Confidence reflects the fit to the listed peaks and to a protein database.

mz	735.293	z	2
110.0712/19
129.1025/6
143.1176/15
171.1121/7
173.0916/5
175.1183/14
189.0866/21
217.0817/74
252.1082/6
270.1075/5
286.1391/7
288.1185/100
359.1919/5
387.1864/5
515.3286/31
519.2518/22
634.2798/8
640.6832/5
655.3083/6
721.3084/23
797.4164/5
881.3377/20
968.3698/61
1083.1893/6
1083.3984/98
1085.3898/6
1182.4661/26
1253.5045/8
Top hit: SEAVDSC(cam)SDSQER - secure, 99%
Modified residues: carbamidomethylation on C7; Molecular formula: C54H88N18O28S; Calculated mass: 1468.5736 Da; Share of listed intensity explained: 84%; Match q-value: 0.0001; Protein: Telomere-associated protein RIF1 (Rif1, Q6PR54); Residues: 1407-1419; Organism: Mus musculus; Neutral mass: 1468.571 Da
Fragment assignments: 143.1176 internal-AV-28 | 171.1121 internal-AV | 175.1183 y(1) | 189.0866 a(2) | 217.0817 b(2) | 270.1075 b(3)-18 | 286.1391 internal-AVD | 288.1185 b(3) | 359.1919 a(4) | 387.1864 b(4) | 519.2518 y(4) | 634.2798 y(5) | 721.3084 y(6) | 881.3377 y(7) | 968.3698 y(8) | 1083.3984 y(9) | 1182.4661 y(10) | 1253.5045 y(11)

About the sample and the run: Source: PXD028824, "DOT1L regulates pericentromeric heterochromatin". Sample: Mus musculus. The sample: material: embryonic stem cells. The protease here was trypsin. Analysis was carried out on Q Exactive Plus.